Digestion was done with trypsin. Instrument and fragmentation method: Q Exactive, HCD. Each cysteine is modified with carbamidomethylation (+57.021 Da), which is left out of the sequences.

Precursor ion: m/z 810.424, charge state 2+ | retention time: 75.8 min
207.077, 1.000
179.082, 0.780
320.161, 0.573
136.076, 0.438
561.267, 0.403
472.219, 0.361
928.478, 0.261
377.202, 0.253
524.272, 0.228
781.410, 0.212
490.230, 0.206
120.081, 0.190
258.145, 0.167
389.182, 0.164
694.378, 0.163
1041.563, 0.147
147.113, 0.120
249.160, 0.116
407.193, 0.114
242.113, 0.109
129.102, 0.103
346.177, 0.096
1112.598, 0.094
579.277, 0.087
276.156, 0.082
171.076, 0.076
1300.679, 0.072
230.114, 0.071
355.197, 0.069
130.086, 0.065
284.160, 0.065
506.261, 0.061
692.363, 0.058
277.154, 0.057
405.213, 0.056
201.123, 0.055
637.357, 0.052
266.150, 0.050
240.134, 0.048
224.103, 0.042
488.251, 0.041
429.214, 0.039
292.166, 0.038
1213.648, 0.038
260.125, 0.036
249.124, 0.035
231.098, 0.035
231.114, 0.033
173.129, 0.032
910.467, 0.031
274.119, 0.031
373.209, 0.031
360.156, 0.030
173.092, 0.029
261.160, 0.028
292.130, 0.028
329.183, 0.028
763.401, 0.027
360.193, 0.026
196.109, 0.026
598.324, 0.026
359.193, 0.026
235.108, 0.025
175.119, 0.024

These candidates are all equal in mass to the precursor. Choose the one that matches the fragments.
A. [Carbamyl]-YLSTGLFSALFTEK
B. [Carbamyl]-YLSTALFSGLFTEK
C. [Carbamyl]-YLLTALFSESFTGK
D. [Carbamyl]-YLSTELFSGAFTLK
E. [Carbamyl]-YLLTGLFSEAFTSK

B; [Carbamyl]-YLSTALFSGLFTEK. Count of matched b and y ions: 11 for A, 17 for B, 4 for C, 7 for D and 4 for E.

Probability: 0.90
Explained peaks: y1 = 147.113 | y2 = 276.156 | y3 = 377.202 | y4 = 524.272 | y5 = 637.357 | y6 = 694.378 | y7 = 781.410 | y8 = 928.478 | y9 = 1041.563 | y10 = 1112.598 | y11 = 1213.648 | y12 = 1300.679 | b1 = 207.077 | b2 = 320.161 | b3 = 407.193 | b5 = 579.277 | b6 = 692.363 | y1-H2O = 129.102 | y1-NH3 = 130.086 | y2-H2O = 258.145 | y3-H2O = 359.193 | y4-H2O = 506.261 | y7-H2O = 763.401 | y8-H2O = 910.467 | y11-H2O^2 = 598.324 | b3-H2O = 389.182 | b4-H2O = 490.230 | b5-H2O = 561.267 | a1 = 179.082 | a2 = 292.166 | TA internal = 173.092 | LS-CO internal = 173.129 | LS internal = 201.123 | TE internal = 231.098 | FT-H2O internal = 231.114 | FS internal = 235.108 | STA-H2O internal = 242.113 | FT internal = 249.124 | STA internal = 260.125 | LF internal = 261.160 | FSG-H2O internal = 274.119 | FSG internal = 292.130 | LSTA internal = 373.209 | LFSG internal = 405.213 | imm F = 120.081 | imm Y = 136.076